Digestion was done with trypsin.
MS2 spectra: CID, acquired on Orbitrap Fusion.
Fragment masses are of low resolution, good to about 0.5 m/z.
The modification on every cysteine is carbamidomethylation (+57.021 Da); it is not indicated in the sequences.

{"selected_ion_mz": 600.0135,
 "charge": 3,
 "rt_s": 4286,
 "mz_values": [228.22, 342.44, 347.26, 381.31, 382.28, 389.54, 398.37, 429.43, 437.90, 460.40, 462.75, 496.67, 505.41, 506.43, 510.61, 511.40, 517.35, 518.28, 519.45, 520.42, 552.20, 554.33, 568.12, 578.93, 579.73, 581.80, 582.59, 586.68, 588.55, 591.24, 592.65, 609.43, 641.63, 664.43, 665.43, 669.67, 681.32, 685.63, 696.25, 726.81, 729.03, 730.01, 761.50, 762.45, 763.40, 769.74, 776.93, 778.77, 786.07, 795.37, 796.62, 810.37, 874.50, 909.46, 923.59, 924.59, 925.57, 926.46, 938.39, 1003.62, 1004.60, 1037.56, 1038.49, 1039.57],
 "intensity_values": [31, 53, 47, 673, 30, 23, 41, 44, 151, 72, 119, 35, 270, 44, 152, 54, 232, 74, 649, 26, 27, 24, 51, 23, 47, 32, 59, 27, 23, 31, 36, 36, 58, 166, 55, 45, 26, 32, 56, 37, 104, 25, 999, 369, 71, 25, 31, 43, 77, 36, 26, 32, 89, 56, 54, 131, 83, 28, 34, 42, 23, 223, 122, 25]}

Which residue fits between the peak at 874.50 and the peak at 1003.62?
That is a gap of 129.12, so it matches glutamate (E) (residue mass 129.04).

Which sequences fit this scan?
VKNPGLWELPFGITAR
Assignment confidence: very high, 99%
Next best: -

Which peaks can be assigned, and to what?
761.50 [y7+]; 381.31 [y7++]; 519.45 [b9++]; 762.45 [y7+ 13C]; 517.35 [y5+]; 1037.56 [b9+]; 664.43 [y6+]; 510.61 [b9-H2O++]; 437.90 [y8++]; 924.59 [b8+]; 1038.49 [b9+ 13C]; 462.75 [b8++]; 729.03 [y13++]; 874.50 [y8+]; 925.57 [b8+ 13C]; 786.07 [y14++]; 518.28 [y5+ 13C]; 460.40 [y4+]; 665.43 [y6+ 13C]; 347.26 [y3+]; 1003.62 [y9+]; 609.43 [b6+]; 1004.60 [y9+ 13C]

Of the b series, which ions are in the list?
b6, b8 and b9.

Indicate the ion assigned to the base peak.
The annotation at m/z 761.50 is y7+, which stands for the last 7 residues (PFGITAR), charge 1+.